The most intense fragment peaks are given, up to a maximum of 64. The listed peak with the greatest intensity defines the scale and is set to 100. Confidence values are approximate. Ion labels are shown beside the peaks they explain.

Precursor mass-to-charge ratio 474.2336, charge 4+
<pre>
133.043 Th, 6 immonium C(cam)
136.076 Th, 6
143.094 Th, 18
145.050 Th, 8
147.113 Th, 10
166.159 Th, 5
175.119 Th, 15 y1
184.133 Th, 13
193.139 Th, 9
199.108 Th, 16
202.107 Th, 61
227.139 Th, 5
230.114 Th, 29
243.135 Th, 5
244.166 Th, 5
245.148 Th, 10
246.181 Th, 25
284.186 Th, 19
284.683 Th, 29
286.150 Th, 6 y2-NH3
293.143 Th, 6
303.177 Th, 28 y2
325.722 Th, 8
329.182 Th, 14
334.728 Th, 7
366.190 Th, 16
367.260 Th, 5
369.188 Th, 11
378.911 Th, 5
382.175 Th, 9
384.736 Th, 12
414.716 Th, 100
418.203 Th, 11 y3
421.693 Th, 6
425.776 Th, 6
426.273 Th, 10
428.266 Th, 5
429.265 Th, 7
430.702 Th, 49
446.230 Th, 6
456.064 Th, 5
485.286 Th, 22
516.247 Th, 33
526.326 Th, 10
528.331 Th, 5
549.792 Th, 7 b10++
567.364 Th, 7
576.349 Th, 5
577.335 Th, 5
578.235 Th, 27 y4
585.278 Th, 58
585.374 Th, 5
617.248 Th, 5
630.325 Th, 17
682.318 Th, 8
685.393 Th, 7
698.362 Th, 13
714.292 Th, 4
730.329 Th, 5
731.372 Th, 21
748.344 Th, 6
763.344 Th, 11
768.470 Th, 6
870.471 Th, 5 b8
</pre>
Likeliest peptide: NKDKIEAAIDAFC(cam)DQR (probable)
Mods: carbamidomethylation on C13
Molecular formula: C79H128N24O28S
Error: +0.1 ppm
Share of listed intensity explained: 11%
Bond coverage: 6 of 15
From protein: Mesencephalic astrocyte-derived neurotrophic factor homolog (Esi_0099_0090, D8LUC3)
Observed mass: 1892.905 Da

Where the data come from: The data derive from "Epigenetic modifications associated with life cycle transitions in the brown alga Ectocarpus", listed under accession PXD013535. Species: Ectocarpus siliculosus. The sample: strain: Ec32; material: histones from isolated nuclei; extract: acid-extracted histones, SDS-PAGE gel band, protease digest. Cleaved with trypsin. Setup: Q Exactive HF-X, HCD.